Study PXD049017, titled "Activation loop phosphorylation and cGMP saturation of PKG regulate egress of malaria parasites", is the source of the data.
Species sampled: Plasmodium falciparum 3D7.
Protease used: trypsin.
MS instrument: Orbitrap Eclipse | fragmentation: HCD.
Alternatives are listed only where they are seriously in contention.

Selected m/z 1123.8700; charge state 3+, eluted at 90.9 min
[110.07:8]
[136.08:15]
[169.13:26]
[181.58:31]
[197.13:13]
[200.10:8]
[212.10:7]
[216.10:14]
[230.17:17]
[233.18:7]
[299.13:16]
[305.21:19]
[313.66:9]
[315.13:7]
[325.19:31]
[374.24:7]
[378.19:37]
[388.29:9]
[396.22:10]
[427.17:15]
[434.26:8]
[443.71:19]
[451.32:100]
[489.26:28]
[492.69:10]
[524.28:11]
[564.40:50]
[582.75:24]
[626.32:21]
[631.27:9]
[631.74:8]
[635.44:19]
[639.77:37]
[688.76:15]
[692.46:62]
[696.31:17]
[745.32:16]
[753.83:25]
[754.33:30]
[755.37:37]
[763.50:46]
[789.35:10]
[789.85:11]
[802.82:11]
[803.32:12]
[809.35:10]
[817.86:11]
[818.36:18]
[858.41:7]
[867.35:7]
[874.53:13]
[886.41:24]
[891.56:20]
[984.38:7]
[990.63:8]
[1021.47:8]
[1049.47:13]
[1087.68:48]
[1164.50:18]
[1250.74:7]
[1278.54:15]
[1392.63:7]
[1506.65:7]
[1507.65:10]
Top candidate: (tmtpro)-S(ph)DHEMYDNIDAGASQTYPVQAGAIK(tmtpro)
Estimated confidence: 99%
Modifications: a TMTpro tag on the N-terminus, phosphorylation on S1 and a TMTpro tag on K25 | Theoretical neutral mass: 3368.5881 Da | Mass error: +0.0 ppm | Intensity explained: 85% | Bonds covered: 14 of 24 | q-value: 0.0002 | Order not fixed by the main ion series: S1-E4, Y6-D7, I9-D10, A11-T16
Fragment matches:
[110.07:8] imm(H)
[136.08:15] imm(Y)
[169.13:26] internal PV-28
[181.58:31] ?
[197.13:13] internal PV
[200.10:8] internal QA
[212.10:7] ?
[216.10:14] internal SQ
[230.17:17] ?
[233.18:7] ?
[299.13:16] ?
[305.21:19] tag ion
[313.66:9] b3-98^2+
[315.13:7] internal DAGA
[325.19:31] internal PVQ
[374.24:7] ?
[378.19:37] b4-98^2+
[388.29:9] ?
[396.22:10] internal PVQA
[427.17:15] b4^2+
[434.26:8] ?
[443.71:19] b5-98^2+
[451.32:100] y1
[489.26:28] b2-98
[492.69:10] b5^2+
[524.28:11] internal PVQAGA
[564.40:50] y2
[582.75:24] b7-98^2+
[626.32:21] b3-98
[631.27:9] ?
[631.74:8] b7^2+
[635.44:19] y3
[639.77:37] b8-98^2+
[688.76:15] b8^2+
[692.46:62] y4
[696.31:17] ?
[745.32:16] ?
[753.83:25] b10-98^2+
[754.33:30] b10-98^2+ 13C
[755.37:37] b4-98
[763.50:46] y5
[789.35:10] b11-98^2+
[789.85:11] b11-98^2+ 13C
[802.82:11] b10^2+
[803.32:12] b10^2+ 13C
[809.35:10] ?
[817.86:11] b12-98^2+
[818.36:18] b12-98^2+ 13C
[858.41:7] ?
[867.35:7] ?
[874.53:13] y6-17
[886.41:24] b5-98
[891.56:20] y6
[984.38:7] b5
[990.63:8] y7
[1021.47:8] ?
[1049.47:13] b6-98
[1087.68:48] y8
[1164.50:18] b7-98
[1250.74:7] y9
[1278.54:15] b8-98
[1392.63:7] ?
[1506.65:7] b10-98
[1507.65:10] b10-98 13C